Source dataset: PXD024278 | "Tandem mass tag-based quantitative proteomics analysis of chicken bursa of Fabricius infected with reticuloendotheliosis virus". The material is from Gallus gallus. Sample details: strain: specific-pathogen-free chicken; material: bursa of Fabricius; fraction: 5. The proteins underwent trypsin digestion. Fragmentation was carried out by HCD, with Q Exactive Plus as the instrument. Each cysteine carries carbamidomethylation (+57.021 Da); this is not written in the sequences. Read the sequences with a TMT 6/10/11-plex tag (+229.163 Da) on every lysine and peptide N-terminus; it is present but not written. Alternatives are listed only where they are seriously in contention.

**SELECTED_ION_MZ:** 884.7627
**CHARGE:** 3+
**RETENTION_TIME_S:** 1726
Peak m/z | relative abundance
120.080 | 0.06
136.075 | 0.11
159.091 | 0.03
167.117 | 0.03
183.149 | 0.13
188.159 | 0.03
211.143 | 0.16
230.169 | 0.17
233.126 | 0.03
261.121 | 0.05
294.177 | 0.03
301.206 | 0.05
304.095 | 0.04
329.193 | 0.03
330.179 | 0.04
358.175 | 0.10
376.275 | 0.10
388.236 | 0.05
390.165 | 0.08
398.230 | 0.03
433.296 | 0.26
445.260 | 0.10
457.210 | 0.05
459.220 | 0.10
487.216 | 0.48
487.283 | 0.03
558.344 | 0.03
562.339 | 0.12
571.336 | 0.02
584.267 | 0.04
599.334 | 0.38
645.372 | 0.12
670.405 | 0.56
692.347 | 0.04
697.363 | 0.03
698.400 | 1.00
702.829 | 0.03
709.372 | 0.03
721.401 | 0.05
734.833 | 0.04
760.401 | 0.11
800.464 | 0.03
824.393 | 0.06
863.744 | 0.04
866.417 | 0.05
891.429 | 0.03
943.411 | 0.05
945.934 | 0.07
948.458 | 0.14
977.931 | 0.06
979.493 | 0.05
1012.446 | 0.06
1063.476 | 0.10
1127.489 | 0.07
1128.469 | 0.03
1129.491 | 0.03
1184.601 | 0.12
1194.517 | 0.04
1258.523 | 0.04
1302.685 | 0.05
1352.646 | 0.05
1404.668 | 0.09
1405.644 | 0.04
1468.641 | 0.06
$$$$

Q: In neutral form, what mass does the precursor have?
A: 2651.266 Da. Working: subtract the proton mass 1.00728 from the m/z, then multiply by 3.

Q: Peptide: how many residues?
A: Number of residues: 21.

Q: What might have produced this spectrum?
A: ASGPGVPPYEPLMDGMDM[Oxidation]EGK
Match confidence: 99%
Other candidates: -

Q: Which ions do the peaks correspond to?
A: y1 +K at 376.275, y2 +G at 433.296, y3 +E at 562.339, y4 +M[Oxidation] at 709.372, y5 +D at 824.393, y7 +GM at 1012.446, y8 +D at 1127.489, y9 +M at 1258.523, y11 +PL at 1468.641, y11^2 at 734.833, y15^2 at 977.931, b1 +A at 301.206, b2 +S at 388.236, b3 +G at 445.260, b5 +PG at 599.334, b6 +V at 698.400, b10 at 1184.601, y4-CH4SO at 645.372, y4-NH3 at 692.347, y5-CH4SO at 760.401, y7-CH4SO at 948.458, y11-CH4SO at 1404.668, y15-CH4SO^2 at 945.934, a5 at 571.336, a6 at 670.405, internal PL-CO at 183.149, internal PL at 211.143, internal PY-CO at 233.126, internal PY at 261.121, internal VPP at 294.177, internal MDG at 304.095, internal PPY at 358.175, internal PYE at 390.165, internal PLMD at 457.210, internal PPYE at 487.216, internal PPYEP at 584.267, immonium Y at 136.075, whole tag at 230.169
Likely also present: TNLYWSGTAEPLLLSSPEHPGR [z=3] - y3 at 329.193, b3 at 558.344, b4 at 721.401, y9 at 979.493